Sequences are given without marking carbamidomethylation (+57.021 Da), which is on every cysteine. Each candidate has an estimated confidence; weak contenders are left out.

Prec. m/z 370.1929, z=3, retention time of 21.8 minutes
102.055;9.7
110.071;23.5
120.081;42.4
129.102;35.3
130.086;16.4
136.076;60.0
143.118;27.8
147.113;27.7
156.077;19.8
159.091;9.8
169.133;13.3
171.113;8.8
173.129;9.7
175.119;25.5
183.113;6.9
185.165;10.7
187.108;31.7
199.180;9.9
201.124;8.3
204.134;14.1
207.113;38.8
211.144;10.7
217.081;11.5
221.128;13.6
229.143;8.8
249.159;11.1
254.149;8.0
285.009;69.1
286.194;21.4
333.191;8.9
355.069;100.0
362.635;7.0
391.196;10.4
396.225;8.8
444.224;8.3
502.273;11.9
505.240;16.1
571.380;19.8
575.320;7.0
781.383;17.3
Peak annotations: 175.119 y1, 781.383 y6, 391.196 y6 2+, 201.124 a2, 102.055 imm E, 120.081 imm F
Hits:
- LDVSDEFKR (0.90)
Mods: none
Formula: C48H77N13O17
Mass error: +0.7 ppm
Matched intensity: 14%
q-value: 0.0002
Precursor neutral mass: 1107.557 Da
Residues the ladder does not order: L1-V3, S4-K8

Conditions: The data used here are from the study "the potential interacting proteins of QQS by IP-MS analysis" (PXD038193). Organism: Arabidopsis thaliana. The sample: material: anthers; time: flower stage 12-15; genotype: QQS overexpression (35S:QQS-GFP); extract: anti-GFP immunoprecipitation. Enzyme used for proteolysis: trypsin. Instrument: LTQ; fragmentation: HCD.